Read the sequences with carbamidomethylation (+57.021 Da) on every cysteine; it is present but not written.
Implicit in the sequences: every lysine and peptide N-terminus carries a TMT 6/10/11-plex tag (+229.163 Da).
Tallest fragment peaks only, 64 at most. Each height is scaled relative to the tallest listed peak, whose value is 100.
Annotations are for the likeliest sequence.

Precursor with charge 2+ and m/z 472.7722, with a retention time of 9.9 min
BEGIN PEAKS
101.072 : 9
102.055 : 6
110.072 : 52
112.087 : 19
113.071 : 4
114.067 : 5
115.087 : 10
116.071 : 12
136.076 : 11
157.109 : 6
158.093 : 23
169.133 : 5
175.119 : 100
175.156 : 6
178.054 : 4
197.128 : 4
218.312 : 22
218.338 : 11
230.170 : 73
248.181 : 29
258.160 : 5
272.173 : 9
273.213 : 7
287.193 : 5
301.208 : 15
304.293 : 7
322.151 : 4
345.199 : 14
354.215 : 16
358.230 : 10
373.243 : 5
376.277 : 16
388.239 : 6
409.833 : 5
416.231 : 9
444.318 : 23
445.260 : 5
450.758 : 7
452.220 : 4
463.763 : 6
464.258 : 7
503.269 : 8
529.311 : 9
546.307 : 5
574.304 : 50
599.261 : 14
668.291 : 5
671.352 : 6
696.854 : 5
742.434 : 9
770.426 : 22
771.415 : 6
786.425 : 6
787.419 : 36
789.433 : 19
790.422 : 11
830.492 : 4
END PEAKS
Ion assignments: 175.12 (y(1)) | 529.31 (y(5)) | 287.19 (b(1)) | 416.23 (b(2)) | 503.27 (b(3)) | 574.30 (b(4)) | 671.35 (b(5)) | 770.43 (b(6)) | 157.11 (y(1)-H2O) | 158.09 (y(1)-NH3) | 354.22 (y(3)-NH3) | 388.24 (a(2)) | 546.31 (a(4)) | 742.43 (a(6)) | 463.76 (p-H2O 2+) | 464.26 (p-NH3 2+) | 102.06 (immonium E) | 112.09 (immonium R-NH3) | 230.17 (intact tag)
Matches: {"GESAPVR": 0.95}
Calculated mass: 943.5290 Da
Error: +0.9 ppm
Cleavages seen: 6 of 6
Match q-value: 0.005
Protein: Histone-lysine N-methyltransferase SETDB1 (Setdb1, D4A081)
Precursor neutral mass: 943.530 Da
Residues whose order the peaks leave open: none

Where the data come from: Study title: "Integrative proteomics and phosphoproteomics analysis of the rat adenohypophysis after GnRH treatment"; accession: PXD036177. Sampled organism(s): Rattus norvegicus. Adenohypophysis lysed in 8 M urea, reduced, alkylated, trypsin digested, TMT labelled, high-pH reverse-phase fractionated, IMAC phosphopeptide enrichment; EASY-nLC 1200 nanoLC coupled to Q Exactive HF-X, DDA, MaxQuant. Experimental condition: material: adenohypophysis; multiplexed conditions: negative control and GnRH (gonadorelin) treated. Digest: trypsin. Fragmentation technique: HCD.